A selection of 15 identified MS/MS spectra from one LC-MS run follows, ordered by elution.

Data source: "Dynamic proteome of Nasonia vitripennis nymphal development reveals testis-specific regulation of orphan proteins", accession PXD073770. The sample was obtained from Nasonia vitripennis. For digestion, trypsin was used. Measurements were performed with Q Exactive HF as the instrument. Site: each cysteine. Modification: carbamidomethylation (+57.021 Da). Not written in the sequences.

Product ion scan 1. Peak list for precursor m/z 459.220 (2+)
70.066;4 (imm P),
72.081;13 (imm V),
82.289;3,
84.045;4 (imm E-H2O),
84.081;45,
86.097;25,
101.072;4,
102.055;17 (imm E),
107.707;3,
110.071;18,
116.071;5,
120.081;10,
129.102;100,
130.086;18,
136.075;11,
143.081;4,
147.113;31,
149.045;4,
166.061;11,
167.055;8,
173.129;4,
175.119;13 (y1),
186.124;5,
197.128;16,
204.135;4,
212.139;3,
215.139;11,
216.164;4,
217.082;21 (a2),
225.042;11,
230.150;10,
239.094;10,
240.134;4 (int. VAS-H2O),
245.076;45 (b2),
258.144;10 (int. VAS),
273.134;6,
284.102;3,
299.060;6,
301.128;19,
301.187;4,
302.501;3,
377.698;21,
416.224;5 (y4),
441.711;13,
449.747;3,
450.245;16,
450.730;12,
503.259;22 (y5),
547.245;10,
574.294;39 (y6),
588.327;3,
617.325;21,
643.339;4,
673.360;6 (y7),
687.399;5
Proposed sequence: DEVASGSPR (99%)
Organism: Nasonia vitripennis

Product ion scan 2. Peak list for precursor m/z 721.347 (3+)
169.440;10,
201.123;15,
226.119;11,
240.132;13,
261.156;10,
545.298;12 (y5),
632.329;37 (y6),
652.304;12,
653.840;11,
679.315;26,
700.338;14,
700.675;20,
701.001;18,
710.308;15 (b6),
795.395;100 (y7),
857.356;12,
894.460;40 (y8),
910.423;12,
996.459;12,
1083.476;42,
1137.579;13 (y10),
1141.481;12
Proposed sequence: LTEHNDM(+15.99)PADKVYSGEIAR (90%)

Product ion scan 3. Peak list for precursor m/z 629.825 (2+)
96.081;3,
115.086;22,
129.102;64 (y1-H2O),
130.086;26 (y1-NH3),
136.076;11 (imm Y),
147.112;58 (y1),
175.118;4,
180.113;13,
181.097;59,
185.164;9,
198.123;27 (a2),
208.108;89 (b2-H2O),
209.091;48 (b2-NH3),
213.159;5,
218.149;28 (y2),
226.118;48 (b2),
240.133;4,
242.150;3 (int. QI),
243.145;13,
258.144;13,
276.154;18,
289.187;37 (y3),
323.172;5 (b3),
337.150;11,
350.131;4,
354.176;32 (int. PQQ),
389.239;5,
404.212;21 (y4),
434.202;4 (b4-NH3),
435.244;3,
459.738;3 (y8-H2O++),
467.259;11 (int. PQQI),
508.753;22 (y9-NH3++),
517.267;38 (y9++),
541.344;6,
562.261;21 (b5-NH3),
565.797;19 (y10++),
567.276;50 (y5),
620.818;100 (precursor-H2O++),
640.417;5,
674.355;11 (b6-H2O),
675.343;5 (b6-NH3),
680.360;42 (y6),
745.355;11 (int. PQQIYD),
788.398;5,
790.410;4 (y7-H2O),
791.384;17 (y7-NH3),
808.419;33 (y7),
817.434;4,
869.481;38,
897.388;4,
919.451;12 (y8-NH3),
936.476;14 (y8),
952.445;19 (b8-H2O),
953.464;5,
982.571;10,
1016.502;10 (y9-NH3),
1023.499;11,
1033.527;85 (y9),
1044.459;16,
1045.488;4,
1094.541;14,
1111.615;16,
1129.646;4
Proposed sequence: QPPQQIYDAAK (99%)
Probably mixed in: RLVTAVNDIEK (2+, m/z 629.36): y2 at 276.15; y3 at 389.24; b5 at 541.34; b6 at 640.42; b8 at 869.48; b9 at 982.57

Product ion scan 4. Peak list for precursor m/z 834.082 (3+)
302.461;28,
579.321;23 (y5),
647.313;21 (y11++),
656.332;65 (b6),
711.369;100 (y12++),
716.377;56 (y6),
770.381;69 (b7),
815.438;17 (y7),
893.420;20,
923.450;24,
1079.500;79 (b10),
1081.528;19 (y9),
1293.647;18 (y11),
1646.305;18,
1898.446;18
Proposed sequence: VRVEGDNPPDKPDEHVHGIFSR (90%)
Organism: Nasonia vitripennis

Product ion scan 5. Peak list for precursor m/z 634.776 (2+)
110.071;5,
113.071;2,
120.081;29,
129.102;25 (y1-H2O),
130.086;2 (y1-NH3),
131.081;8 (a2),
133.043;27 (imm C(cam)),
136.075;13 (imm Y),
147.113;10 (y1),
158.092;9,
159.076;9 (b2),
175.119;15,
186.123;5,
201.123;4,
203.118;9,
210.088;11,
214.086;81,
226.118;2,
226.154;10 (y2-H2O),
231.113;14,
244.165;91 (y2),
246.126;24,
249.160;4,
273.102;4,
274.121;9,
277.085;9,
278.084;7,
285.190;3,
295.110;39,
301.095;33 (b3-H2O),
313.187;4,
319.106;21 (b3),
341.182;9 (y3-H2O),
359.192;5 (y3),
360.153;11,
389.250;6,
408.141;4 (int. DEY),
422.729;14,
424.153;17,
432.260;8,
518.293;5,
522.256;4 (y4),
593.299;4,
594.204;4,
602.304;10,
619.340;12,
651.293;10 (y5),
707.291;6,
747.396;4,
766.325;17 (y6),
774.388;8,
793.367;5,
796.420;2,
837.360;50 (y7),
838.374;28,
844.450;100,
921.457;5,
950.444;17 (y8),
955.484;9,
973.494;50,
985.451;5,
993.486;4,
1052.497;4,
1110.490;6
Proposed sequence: GTCIADEYDPK (99%)
Organism: Nasonia vitripennis
Probably mixed in: FM(+15.99)EPQTETIR (2+, m/z 634.30): y1 at 175.12; b2 at 295.11; y3 at 389.25; b3 at 424.15; y4 at 518.29; y5 at 619.34; y6 at 747.40; y7 at 844.45; y8 at 973.49

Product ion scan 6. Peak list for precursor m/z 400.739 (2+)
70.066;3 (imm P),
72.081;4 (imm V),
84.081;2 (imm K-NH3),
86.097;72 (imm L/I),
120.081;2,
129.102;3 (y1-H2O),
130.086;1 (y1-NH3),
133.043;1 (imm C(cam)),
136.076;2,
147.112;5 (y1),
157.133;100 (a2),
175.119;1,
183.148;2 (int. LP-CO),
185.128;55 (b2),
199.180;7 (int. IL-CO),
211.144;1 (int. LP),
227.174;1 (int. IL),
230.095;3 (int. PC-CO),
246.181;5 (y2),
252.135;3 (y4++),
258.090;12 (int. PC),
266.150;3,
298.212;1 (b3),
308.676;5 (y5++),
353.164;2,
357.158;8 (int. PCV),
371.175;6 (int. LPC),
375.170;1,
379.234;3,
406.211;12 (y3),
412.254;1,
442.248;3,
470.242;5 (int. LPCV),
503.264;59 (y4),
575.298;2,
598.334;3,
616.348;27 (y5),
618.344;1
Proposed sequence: AILPCVK (99%)

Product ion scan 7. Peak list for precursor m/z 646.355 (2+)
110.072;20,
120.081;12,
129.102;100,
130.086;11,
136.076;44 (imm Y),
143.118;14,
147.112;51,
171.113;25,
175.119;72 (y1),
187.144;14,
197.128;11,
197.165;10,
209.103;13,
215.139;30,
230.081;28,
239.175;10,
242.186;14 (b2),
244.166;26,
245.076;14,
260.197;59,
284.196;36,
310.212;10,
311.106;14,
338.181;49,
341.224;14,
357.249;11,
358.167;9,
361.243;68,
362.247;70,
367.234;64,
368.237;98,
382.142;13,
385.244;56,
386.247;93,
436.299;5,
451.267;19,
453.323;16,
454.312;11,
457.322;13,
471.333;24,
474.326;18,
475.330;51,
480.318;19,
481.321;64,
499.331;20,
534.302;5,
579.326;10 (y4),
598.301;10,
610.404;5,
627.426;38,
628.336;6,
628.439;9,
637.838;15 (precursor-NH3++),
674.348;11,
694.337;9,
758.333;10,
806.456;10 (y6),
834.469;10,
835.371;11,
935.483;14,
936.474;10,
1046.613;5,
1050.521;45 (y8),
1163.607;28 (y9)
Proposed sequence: KLDENLYQLR (90%)
Organism: Nasonia vitripennis

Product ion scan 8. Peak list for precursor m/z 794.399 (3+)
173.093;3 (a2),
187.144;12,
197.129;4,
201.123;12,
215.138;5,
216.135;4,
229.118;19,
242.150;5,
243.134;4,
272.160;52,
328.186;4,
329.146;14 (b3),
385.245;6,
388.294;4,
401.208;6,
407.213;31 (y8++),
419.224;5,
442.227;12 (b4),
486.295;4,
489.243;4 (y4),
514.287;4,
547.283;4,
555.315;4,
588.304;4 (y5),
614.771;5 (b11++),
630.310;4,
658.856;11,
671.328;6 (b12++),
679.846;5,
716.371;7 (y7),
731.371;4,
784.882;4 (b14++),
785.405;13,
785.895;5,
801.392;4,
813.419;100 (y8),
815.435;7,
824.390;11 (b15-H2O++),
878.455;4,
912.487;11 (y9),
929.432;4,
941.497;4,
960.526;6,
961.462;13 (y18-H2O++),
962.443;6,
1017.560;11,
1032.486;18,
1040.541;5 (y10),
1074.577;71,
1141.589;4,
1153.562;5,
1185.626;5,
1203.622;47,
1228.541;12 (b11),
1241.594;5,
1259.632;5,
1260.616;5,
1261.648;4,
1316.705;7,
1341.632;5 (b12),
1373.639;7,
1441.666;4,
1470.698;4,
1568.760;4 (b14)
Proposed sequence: AEQIDNQDKGELQVPGAVGQER (90%)
Probably mixed in: TGLLEGGGSAEVELKK (2+, m/z 794.43): b3 at 272.16; b4 at 385.25; y3 at 388.29; b5 at 514.29; y10 at 1017.56; y11 at 1074.58; y12 at 1203.62; y13 at 1316.71

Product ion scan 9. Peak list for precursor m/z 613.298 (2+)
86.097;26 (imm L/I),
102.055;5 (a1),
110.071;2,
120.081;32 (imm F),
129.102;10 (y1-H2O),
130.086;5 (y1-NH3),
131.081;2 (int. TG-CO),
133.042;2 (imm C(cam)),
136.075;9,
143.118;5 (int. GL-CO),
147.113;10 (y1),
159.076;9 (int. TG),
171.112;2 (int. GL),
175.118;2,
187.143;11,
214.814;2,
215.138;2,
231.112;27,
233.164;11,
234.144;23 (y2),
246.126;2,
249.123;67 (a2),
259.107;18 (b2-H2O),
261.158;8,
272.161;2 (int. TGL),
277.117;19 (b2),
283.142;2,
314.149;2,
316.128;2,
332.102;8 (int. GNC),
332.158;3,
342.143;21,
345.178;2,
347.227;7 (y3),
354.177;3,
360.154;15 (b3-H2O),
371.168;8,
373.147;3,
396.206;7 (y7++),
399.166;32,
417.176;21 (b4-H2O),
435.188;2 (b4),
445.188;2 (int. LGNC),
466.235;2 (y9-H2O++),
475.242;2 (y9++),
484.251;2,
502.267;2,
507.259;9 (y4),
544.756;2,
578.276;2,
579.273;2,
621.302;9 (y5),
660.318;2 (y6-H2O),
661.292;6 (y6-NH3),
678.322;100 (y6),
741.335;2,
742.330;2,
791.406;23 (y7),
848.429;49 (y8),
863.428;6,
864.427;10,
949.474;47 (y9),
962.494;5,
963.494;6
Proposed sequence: EFTGLGNCLSK (99%)
Organism: Nasonia vitripennis

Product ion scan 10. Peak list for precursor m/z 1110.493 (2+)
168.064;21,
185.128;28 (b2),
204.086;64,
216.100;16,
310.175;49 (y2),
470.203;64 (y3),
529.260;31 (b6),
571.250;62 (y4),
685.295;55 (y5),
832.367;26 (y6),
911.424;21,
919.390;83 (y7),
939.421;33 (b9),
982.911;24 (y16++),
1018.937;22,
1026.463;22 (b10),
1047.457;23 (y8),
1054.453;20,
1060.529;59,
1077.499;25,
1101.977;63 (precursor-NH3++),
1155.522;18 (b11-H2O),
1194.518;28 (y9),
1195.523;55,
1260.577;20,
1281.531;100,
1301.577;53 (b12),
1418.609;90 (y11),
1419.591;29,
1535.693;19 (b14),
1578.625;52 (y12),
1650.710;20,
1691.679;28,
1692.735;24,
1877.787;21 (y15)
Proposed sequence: IAASGELCHSFQSFNTCYK (99%)
Organism: Nasonia vitripennis

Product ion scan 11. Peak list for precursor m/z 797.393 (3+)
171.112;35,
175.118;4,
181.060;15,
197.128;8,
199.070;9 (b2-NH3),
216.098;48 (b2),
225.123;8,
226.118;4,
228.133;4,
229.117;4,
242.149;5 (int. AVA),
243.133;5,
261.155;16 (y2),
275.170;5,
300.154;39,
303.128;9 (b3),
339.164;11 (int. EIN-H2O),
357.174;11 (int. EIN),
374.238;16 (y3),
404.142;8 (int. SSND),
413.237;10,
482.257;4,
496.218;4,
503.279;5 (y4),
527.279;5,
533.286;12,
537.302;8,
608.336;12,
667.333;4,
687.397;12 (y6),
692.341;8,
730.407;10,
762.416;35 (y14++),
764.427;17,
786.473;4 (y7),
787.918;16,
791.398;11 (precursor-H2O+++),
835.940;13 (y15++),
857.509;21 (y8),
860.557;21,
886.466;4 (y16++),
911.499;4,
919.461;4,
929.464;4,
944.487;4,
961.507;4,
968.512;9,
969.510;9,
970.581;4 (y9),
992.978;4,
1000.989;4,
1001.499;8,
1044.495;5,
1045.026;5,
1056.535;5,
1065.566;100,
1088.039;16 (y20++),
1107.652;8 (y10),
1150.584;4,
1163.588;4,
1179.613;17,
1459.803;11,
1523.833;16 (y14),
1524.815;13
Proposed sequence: SQSSNDTFPTAM(+15.99)HIAVALEINK (99%)
Probably mixed in: AVELNPGFGVAYVQK (2+, m/z 796.43): b2 at 171.11; y2 at 275.17; b3 at 300.15; b4 at 413.24; b5 at 527.28; y4 at 537.30; y5 at 608.34; y7 at 764.43; y8 at 911.50; y9 at 968.51; y10 at 1065.57; y11 at 1179.61

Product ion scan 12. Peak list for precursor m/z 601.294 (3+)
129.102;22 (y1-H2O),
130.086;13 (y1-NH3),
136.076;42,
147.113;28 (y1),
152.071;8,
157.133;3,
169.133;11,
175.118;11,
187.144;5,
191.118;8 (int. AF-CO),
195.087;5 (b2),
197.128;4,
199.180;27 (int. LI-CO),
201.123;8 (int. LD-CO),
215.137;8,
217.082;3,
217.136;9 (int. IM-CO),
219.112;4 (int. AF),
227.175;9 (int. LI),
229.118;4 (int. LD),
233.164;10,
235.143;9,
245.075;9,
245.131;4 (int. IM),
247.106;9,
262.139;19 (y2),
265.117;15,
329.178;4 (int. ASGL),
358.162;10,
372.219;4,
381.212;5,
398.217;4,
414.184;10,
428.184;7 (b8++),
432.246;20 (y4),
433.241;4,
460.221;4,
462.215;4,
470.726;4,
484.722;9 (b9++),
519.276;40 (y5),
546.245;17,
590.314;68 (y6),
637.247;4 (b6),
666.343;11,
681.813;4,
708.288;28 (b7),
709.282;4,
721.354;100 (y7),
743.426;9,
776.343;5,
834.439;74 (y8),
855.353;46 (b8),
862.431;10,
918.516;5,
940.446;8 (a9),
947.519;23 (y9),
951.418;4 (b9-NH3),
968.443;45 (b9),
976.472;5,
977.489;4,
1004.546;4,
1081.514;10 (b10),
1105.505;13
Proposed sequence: GHQGPCAFLIMASGLDK (99%)

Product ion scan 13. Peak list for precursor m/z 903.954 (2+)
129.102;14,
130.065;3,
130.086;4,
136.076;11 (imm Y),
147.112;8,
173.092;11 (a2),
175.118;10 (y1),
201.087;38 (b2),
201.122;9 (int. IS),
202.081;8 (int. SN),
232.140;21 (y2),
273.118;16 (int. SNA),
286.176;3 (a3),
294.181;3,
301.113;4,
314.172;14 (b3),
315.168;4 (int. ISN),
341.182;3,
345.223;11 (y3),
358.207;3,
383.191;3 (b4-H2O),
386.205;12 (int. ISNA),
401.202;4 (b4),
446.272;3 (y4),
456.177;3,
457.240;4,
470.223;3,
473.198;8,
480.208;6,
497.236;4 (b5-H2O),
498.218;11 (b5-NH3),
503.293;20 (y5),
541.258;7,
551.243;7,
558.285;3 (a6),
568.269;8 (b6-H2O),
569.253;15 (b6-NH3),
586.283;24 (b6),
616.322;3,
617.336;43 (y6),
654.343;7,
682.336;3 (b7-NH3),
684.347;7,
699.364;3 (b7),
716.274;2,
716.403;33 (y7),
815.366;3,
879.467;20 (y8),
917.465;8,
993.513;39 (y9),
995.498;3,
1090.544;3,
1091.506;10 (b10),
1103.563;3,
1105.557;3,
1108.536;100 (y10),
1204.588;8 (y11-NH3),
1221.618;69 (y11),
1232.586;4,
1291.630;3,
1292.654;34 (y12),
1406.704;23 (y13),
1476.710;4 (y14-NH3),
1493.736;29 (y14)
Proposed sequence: AEISNAIDNYVNGTIGR (99%)
Organism: Nasonia vitripennis

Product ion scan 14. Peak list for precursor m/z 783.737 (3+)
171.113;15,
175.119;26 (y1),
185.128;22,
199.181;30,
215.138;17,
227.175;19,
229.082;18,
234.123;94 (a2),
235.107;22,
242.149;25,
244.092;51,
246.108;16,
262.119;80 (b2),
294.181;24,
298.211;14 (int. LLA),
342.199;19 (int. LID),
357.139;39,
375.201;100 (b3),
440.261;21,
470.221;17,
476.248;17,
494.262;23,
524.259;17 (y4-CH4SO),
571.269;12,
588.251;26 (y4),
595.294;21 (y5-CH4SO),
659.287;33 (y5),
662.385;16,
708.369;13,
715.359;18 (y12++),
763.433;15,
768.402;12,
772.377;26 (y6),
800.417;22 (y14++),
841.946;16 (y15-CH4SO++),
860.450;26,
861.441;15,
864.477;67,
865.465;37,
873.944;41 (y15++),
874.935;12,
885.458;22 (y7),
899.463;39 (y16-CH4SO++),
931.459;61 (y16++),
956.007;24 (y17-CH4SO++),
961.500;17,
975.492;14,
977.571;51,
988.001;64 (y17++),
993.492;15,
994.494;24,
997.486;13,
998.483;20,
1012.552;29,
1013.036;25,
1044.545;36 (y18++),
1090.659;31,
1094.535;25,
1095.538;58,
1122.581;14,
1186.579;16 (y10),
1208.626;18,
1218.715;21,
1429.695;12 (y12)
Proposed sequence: NFLIDFGIDKSDVLLAHEM(+15.99)R (99%)
Probably mixed in: YAIQLITTSSLISR (2+, m/z 783.45): b2 at 235.11; b4 at 476.25; y6 at 662.39; y7 at 763.43; y8 at 864.48

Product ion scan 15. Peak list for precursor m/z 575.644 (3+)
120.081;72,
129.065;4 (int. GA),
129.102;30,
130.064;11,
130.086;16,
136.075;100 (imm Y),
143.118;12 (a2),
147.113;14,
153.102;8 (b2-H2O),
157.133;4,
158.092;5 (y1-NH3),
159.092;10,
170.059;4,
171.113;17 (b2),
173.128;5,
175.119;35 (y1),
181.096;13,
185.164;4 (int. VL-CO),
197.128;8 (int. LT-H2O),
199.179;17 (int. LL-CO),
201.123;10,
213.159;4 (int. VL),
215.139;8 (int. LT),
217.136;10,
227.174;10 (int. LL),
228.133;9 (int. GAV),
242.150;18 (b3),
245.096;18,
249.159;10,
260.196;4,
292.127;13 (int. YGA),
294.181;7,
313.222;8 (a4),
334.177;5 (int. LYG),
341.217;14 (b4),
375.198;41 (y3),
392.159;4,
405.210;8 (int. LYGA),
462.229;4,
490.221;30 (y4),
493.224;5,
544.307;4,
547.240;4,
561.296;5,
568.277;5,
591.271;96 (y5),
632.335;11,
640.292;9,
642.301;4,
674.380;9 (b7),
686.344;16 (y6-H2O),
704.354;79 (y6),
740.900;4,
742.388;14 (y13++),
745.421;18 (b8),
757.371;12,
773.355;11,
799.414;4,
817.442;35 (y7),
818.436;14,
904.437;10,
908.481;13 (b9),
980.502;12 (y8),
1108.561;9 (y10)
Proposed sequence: LGAVLYGAYLLTDAER (99%)
Organism: Nasonia vitripennis